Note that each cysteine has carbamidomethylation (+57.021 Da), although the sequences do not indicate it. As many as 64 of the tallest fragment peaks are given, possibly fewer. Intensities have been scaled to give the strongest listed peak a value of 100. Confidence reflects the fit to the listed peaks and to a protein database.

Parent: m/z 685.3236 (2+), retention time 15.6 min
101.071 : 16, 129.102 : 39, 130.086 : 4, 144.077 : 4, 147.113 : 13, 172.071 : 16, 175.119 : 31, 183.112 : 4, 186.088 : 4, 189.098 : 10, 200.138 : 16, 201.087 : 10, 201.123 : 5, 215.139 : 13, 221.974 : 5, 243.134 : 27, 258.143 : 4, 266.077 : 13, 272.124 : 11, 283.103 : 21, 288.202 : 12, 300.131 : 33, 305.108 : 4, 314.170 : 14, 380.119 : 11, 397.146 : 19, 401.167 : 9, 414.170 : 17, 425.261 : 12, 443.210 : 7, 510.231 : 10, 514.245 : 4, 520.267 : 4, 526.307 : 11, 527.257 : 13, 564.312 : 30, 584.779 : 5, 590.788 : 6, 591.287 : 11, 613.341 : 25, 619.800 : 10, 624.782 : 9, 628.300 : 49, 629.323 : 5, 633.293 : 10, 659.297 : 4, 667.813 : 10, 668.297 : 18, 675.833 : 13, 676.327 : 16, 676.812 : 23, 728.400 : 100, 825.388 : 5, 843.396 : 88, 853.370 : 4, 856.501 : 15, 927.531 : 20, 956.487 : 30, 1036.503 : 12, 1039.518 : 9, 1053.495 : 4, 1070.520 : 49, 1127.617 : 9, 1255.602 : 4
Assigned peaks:
y1	175.119
y2	288.202
y3	425.261
y4	526.307
y5	613.341
y7	843.396
y8	956.487
y9	1070.520
y11	1255.602
y11++	628.300
b2	172.071
b3	300.131
b4	414.170
b5	527.257
y7-H2O	825.388
y9-NH3	1053.495
y10-H2O++	590.788
b3-NH3	283.103
b4-NH3	397.146
b5-NH3	510.231
a2	144.077
parent-H2O++	676.327
parent-NH3++	676.812
GQ internal	186.088
Imm-Q	101.071
Proposed sequence: NGQNIDDSTHIR, 99%
PTMs: none | Calculated mass: 1368.6382 Da | Matched intensity: 50% | Cleavages seen: 10 of 11 | Source protein: non-specific serine/threonine protein kinase (PSYICH_LOCUS4557, A0A9P0CR31) | Taxon: Psylliodes chrysocephalus | Observed mass: 1368.633 Da | Residues whose order the peaks leave open: none
Further peaks fit a co-eluting peptide: IEAEAKPITNQR [z=2] - b2 243.134, b3 314.170, b4 443.210, y6 728.400, y7 856.501, y8 927.531, y10 1127.617

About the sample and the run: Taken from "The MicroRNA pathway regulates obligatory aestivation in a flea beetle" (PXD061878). Biological source: Psylliodes chrysocephalus. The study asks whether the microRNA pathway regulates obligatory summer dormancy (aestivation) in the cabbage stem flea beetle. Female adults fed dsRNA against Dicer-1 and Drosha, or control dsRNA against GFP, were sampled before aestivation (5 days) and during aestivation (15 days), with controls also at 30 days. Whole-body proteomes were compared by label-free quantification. Experimental condition: material: whole body, adult females (pool of 4). Protease used: trypsin. The instrument was Q Exactive, and the fragmentation method was HCD.